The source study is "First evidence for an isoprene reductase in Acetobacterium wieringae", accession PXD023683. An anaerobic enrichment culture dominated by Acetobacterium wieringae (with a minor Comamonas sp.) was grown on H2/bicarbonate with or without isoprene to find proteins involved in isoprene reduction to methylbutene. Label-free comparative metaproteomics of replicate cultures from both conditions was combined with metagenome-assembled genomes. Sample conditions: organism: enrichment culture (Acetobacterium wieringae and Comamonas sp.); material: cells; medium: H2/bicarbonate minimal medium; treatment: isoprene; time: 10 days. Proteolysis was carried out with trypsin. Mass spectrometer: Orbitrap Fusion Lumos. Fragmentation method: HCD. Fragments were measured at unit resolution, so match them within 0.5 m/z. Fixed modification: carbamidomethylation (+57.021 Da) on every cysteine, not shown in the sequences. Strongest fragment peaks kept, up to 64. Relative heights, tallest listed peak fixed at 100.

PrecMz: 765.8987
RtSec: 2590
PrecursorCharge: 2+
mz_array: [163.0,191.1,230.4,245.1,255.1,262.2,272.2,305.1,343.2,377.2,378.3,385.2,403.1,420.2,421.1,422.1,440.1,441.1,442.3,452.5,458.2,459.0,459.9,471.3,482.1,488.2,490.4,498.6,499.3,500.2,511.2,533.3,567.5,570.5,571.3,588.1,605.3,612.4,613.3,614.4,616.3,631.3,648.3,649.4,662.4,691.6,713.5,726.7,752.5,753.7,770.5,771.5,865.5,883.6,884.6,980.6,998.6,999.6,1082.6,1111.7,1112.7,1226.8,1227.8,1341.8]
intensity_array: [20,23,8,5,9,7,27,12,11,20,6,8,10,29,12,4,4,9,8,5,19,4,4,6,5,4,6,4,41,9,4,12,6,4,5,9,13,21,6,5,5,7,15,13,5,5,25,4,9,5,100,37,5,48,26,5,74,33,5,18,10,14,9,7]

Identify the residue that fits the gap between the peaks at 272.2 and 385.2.
A difference of 113.0 is observed; it matches leucine or isoleucine (L/I), residue mass 113.1.

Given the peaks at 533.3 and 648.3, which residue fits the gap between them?
Taking the difference yields 115.0, in agreement with aspartate (D), residue mass 115.0.

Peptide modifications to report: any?
Yes. Modification(s): carbamylation on the N-terminus.

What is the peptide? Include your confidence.
1) (+43.01)-FNDLDLGTIGGLPR - 85%

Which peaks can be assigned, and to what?
770.5: y8; 998.6: y10; 883.6: y9; 499.3: y5; 771.5: y8 M+1; 999.6: y10 M+1; 420.2: b3; 272.2: y2; 884.6: y9 M+1; 713.5: y7; 191.1: b1; 612.4: y6; 1111.7: y11; 648.3: b5; 1226.8: y12; 305.1: b2; 533.3: b4; 403.1: b3-NH3; 1112.7: y11 M+1; 1227.8: y12 M+1; 500.2: y5 M+1; 752.5: y8-H2O; 255.1: y2-NH3; 385.2: y3; 442.3: y4; 631.3: b5-NH3; 613.3: y6 M+1; 865.5: y9-H2O; 980.6: y10-H2O; 753.7: y8-H2O M+1

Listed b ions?
b1, b2, b3, b4 and b5.

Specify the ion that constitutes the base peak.
The peak at m/z 770.5 comes from y8, that is, the last 8 residues (GTIGGLPR), charge 1+.

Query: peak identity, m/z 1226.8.
The m/z 1226.8 peak is y12, meaning the last 12 residues (DLDLGTIGGLPR), charge 1+.

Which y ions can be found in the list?
y2, y3, y4, y5, y6, y7, y8, y9, y10, y11 and y12.